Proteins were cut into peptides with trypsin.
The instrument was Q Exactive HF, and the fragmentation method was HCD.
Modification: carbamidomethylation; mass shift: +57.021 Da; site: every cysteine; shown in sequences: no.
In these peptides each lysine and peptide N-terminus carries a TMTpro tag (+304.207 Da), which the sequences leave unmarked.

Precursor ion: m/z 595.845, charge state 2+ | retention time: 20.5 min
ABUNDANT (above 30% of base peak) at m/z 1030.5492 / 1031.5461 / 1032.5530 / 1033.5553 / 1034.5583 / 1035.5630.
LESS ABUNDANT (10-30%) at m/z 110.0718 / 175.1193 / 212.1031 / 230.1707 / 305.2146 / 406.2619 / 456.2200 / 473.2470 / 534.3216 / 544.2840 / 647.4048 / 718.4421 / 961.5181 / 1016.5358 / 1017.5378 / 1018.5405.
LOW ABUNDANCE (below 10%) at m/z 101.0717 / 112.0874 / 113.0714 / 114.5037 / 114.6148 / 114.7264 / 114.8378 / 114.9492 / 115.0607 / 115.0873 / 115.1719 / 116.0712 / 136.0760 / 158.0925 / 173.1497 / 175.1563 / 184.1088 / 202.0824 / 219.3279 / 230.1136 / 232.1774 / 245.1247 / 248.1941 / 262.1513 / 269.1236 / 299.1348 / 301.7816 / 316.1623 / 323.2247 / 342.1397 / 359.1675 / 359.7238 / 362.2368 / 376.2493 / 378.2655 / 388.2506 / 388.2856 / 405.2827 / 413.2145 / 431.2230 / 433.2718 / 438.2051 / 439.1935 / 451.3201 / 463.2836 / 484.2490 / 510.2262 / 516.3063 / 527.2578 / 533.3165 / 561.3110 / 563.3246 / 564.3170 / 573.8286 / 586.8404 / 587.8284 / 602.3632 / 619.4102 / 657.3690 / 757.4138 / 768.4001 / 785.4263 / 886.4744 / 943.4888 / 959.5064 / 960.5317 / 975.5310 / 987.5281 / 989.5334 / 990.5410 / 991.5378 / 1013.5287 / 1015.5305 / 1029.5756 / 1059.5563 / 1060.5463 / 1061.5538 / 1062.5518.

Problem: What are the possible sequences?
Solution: {"TQIAPNSR": "high, 99%"}

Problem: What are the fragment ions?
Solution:
101.0717,Q immonium
112.0874,R-NH3 immonium
158.0925,y1-NH3
175.1193,y1
245.1247,y2-NH3
262.1513,y2
299.1348,int(PNS)
305.2146,whole tag
359.1675,y3-NH3
378.2655,a1
406.2619,b1
456.2200,y4-NH3
473.2470,y4
516.3063,b2-H2O
527.2578,y5-NH3
534.3216,b2
544.2840,y5
586.8404,prec-H2O++
619.4102,a3
647.4048,b3
657.3690,y6
718.4421,b4
768.4001,y7-NH3
785.4263,y7

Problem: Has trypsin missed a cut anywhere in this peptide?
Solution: No missed sites.